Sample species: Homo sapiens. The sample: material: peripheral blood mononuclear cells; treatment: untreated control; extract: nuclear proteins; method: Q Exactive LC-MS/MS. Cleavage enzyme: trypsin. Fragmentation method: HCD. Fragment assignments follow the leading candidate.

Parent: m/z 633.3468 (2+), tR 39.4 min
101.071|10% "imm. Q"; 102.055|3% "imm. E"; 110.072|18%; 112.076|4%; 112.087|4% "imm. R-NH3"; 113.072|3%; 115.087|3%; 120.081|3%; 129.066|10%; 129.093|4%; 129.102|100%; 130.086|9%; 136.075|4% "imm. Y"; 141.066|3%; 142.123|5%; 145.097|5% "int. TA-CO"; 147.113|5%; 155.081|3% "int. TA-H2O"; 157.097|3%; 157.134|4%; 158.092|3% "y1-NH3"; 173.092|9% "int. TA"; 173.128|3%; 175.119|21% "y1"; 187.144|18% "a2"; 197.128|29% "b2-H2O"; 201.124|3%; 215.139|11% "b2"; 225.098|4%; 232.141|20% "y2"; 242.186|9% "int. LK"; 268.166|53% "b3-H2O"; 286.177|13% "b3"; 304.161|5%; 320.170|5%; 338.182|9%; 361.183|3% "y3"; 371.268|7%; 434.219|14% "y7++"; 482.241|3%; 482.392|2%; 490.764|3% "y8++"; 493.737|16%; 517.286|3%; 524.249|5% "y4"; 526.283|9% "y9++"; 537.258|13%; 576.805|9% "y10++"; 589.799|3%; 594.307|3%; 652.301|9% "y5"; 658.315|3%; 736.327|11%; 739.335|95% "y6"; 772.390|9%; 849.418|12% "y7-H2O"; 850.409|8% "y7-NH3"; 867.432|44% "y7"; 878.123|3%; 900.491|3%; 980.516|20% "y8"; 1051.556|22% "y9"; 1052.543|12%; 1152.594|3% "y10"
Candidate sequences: {"ITALKSQYEGR": "99%"}
Modified residues: none | Error: +1.2 ppm | Explained intensity: 62% | Protein match: Nucleoprotein TPR (TPR, P12270) | Residues: 1599-1609 | Protein's organism: Homo sapiens